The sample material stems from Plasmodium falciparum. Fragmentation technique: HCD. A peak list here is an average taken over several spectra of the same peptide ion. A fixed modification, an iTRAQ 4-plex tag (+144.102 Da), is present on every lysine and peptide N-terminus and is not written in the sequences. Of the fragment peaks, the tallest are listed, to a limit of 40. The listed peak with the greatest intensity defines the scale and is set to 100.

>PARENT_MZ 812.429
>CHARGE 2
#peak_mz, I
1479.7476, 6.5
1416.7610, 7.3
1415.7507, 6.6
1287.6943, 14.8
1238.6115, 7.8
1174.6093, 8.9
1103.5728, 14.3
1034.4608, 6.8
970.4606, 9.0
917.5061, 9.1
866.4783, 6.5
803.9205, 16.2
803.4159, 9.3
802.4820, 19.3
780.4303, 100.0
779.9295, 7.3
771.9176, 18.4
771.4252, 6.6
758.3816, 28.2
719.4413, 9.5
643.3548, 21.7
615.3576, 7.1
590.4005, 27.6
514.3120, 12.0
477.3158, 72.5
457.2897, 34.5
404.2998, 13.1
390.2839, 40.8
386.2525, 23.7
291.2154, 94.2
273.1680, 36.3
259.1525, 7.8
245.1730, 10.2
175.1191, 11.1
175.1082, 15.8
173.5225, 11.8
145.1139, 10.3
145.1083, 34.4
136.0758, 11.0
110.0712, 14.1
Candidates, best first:
1) QLAGEDM[Oxidation]EISVK, very high, 99%
Matched intensity: 81%; Residues whose order the peaks leave open: none
What each peak is:
291.2154 → y1 +K
390.2839 → y2 +V
477.3158 → y3 +S
590.4005 → y4 +I
719.4413 → y5 +E
866.4783 → y6 +M[Oxidation]
1238.6115 → y10
273.1680 → b1 +Q
386.2525 → b2 +L
457.2897 → b3 +A
514.3120 → b4 +G
643.3548 → b5 +E
758.3816 → b6 +D
1034.4608 → b8 +M[Oxidation]E
802.4820 → y6-CH4SO
917.5061 → y7-CH4SO
1103.5728 → y9-CH4SO
1174.6093 → y10-CH4SO
1287.6943 → y11-CH4SO
970.4606 → b8-CH4SO
245.1730 → a1
615.3576 → a5
780.4303 → parent-CH4SO(2+)
803.9205 → parent-NH3(2+)
145.1083 → whole tag